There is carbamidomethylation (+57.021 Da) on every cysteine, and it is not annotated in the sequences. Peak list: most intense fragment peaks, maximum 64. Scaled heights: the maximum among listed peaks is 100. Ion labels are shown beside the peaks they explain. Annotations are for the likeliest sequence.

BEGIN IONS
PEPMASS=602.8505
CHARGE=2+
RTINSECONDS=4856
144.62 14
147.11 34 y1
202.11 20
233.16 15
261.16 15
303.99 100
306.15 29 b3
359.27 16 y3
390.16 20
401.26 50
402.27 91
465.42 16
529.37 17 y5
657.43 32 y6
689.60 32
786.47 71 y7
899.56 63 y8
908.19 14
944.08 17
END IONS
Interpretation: TGFLEQGLLVK
Conf.: 99%
Other possibilities: n/a
Elemental formula: C56H93N13O16; Monoisotopic mass: 1203.6863 Da; Mass error: +0.1 ppm; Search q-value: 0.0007

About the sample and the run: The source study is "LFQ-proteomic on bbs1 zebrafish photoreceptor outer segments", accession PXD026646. Organism: Danio rerio. Experimental condition: material: photoreceptor outer segments (retina); genotype: wild type sibling; time: adult, 5 months; extract: sucrose gradient enriched outer segments. Digestion protease: trypsin. The spectra come from Q Exactive HF, and fragmentation was by HCD.